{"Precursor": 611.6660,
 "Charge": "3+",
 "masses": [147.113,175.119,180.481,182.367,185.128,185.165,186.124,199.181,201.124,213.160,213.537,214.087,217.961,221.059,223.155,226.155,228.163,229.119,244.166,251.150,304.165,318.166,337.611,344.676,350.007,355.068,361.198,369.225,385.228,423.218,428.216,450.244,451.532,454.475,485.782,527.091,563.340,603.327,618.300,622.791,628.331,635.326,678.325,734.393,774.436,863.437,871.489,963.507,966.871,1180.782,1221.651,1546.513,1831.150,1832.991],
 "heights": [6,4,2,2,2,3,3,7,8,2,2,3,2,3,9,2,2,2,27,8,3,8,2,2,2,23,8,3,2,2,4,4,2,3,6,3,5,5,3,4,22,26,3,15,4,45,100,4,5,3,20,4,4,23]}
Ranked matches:
- HLQAQGVEVPSKDSLPK (prob. 0.99)
Theoretical neutral mass: 1831.9792 Da
Mass error: -1.7 ppm
Matched intensity: 71%
Bonds covered: 9 of 16
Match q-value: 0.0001
Taxon: Mus musculus
Stretches of unproven order: H1-L2, Q3-A4, Q5-G6, S11-L15
Explained peaks: 147.11 y1+; 201.12 internal-SL; 223.16 a2+; 226.16 y2-H2O+; 229.12 internal-VE; 244.17 y2+; 251.15 b2+; 318.17 b6++; 361.20 b3-H2O+; 423.22 b8-H2O++; 428.22 internal-PSKD; 450.24 b4+; 485.78 y9++; 618.30 b6-NH3+; 628.33 internal-PSKDSL; 635.33 b6+; 734.39 b7+; 774.44 y7+; 863.44 b8+; 871.49 y8+; 1832.99 precursor+

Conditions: organism=Mus musculus. Sample details: material: RNA pull-down eluate from differentiated neuronal cell lysate; extract: desthiobiotinylated RNA affinity purification. Digested with trypsin. The mass spectrometer used for acquisition was Q Exactive HF. Peaks come from MaxQuant's processed lists, in which most multiply charged fragments are given as 1+.